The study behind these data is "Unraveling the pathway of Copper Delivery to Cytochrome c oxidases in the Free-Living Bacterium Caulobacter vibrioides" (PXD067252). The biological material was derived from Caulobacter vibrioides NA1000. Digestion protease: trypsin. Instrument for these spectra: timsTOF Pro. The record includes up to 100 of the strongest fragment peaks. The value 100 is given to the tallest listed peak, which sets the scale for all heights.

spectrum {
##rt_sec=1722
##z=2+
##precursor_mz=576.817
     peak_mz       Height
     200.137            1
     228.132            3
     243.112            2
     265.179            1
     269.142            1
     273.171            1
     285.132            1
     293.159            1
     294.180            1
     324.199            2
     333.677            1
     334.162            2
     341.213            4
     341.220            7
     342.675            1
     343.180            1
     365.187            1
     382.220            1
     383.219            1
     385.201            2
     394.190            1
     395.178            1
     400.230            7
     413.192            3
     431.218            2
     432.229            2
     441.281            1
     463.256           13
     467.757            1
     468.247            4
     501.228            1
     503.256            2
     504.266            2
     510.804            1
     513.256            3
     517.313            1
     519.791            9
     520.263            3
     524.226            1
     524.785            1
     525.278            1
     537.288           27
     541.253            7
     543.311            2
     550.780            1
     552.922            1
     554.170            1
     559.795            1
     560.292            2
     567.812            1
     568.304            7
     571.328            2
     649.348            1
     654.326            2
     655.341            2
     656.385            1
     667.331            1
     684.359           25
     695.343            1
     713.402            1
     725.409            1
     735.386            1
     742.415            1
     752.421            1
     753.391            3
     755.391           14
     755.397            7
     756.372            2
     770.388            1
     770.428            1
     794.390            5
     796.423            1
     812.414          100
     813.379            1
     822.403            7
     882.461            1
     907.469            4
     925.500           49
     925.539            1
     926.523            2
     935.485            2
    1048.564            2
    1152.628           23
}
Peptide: NLIGAFHQPR [99%]
Modifications: none
Intensity explained: 70%
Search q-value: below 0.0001
Organism: Caulobacter vibrioides
Fragment matches: y7 = 812.414; y8 = 925.500; y4 = 537.288; y5 = 684.359; parent = 1152.628; y8++ = 463.256; y9++ = 519.791; y3 = 400.230; y6 = 755.397; parent-NH3++ = 568.304; b3 = 341.220; FHQ internal = 413.192; y4-NH3 = 520.263; b2 = 228.132; b7 = 753.391; b8-H2O++ = 432.229; a2 = 200.137; b7-H2O = 735.386; y3-H2O = 382.220; a7 = 725.409; y5-NH3 = 667.331; parent-H2O++ = 567.812